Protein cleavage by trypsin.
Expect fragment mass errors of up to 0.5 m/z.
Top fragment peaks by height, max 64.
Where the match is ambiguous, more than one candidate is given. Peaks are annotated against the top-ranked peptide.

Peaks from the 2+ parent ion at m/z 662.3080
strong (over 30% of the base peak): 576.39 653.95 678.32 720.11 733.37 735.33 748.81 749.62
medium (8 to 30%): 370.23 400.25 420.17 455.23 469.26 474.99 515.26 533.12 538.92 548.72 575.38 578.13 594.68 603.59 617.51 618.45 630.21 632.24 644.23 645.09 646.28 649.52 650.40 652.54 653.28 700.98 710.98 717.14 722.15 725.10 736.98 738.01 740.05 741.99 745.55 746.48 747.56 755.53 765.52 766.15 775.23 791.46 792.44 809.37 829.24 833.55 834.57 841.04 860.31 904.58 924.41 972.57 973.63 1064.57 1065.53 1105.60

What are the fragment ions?
* 400.25 = y3
* 420.17 = b3
* 515.26 = y4 or b4-H2O
* 646.28 = b5
* 653.28 = prec-H2O++
* 678.32 = y5
* 791.46 = y6 or b6-H2O
* 809.37 = b6
* 904.58 = y7
* 924.41 = b7
* 1064.57 = y8
* 1065.53 = y8 isotope

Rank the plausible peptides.
C[Carbamidomethyl]VC[Carbamidomethyl]IIYDPQR (prob. 0.99)

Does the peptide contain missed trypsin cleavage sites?
None.